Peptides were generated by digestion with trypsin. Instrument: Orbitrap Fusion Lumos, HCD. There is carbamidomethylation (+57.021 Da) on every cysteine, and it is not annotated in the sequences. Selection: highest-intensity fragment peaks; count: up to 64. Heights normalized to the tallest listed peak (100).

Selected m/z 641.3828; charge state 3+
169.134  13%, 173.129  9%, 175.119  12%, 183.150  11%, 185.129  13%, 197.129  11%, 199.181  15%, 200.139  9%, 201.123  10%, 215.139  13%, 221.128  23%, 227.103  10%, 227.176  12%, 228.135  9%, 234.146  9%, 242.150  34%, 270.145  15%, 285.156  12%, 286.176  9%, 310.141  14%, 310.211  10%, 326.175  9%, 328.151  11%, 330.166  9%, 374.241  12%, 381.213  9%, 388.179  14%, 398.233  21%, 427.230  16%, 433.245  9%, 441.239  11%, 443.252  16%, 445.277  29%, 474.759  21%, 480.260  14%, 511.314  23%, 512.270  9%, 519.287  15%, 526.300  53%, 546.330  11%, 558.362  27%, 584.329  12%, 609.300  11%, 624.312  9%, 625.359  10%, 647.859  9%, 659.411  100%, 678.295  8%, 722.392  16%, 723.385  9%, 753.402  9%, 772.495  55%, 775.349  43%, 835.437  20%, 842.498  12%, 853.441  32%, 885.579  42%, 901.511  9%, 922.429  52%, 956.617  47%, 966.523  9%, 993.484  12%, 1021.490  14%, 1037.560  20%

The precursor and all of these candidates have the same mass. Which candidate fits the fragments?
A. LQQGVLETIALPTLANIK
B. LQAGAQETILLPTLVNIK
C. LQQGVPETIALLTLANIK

Answer: C, LQQGVPETIALLTLANIK.

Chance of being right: 99%
Annotation: y6 = 659.411 | y7 = 772.495 | b5 = 526.300 | y9 = 956.617 | y8 = 885.579 | b2 = 242.150 | b8 = 853.441 | y4 = 445.277 | y5 = 558.362 | b8-H2O = 835.437 | b10 = 1037.560 | b4 = 427.230 | int. LL-CO = 199.181 | int. PET-H2O = 310.141 | int. VP-CO = 169.134 | int. IA = 185.129 | int. TI = 215.139 | int. QGV = 285.156 | int. LL = 227.176 | y3 = 374.241 | int. VP = 197.129 | int. PET = 328.151 | int. PE = 227.103 | int. PETIAL = 625.359 | int. TIA = 286.176 | int. NI = 228.135 | b9 = 966.523 | int. NI-CO = 200.139 | int. PETIA = 512.270 | int. VPE = 326.175